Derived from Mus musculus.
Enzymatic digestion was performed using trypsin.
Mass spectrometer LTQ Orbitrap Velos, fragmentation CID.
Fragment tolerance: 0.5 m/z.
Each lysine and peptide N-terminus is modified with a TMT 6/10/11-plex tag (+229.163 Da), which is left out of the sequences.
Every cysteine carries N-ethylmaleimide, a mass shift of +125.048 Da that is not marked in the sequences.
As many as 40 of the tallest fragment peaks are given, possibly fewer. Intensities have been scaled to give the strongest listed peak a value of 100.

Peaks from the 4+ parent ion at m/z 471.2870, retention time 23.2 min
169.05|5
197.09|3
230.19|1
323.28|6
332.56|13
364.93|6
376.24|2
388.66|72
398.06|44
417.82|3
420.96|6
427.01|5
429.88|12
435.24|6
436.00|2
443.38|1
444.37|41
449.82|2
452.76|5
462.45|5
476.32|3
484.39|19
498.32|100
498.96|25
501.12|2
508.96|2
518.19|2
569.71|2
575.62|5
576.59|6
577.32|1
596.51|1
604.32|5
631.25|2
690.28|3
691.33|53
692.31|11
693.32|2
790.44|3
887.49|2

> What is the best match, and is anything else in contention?
TLGKHPVSCK (99%)

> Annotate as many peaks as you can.
332.56 b5+++, 376.24 y1+, 398.06 b7+++, 429.88 b4++, 435.24 y5-H2O++, 444.37 b2+ or y5++, 484.39 b3-NH3+, 498.32 b5++, 604.32 y2+, 691.33 y3+, 692.31 y3+ isotope, 790.44 y4+, 887.49 y5+

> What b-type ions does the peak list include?
b4, b5 and b7.